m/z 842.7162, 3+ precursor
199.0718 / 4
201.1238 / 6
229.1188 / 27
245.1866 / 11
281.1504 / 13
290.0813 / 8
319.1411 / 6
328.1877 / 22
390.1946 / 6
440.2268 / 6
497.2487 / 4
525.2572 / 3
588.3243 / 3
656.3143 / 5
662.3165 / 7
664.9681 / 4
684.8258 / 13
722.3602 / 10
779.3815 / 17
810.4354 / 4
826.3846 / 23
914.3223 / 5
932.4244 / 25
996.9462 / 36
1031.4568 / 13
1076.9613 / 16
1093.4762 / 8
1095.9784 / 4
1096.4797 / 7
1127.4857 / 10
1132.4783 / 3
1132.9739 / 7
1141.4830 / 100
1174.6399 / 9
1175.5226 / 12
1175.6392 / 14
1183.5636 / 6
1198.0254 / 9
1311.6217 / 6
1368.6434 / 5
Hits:
1. RGPEGPQGPP[Oxidation]GHQGP[Oxidation]P[Oxidation]GPDEC[Carbamidomethyl]EIL (0.60)
2. RGPEGPQGPPGH[Oxidation]QGP[Oxidation]P[Oxidation]GPDEC[Carbamidomethyl]EIL (0.05)
Observed mass: 2525.127 Da
Fragment matches, taking the likeliest candidate:
245.1866 y2
290.0813 EC[Carbamidomethyl] internal
390.1946 b8(2+)
440.2268 b4
497.2487 b5
656.3143 b13(2+)
684.8258 b14(2+)
722.3602 b7
779.3815 b8
826.3846 b17(2+)
932.4244 b19(2+)
996.9462 b20(2+)
1076.9613 b21(2+)
1132.4783 b22-H2O(2+)
1132.9739 b22-NH3(2+)
1141.4830 b22(2+)
1183.5636 b12
1198.0254 b23(2+)
1311.6217 b13
1368.6434 b14

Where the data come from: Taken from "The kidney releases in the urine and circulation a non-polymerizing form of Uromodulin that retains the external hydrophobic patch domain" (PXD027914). The sample material stems from Homo sapiens. Recorded for this sample: method: Orbitrap Fusion Lumos, chymotrypsin digest, EThcD. Proteolysis: chymotrypsin. Fragmentation method: HCD.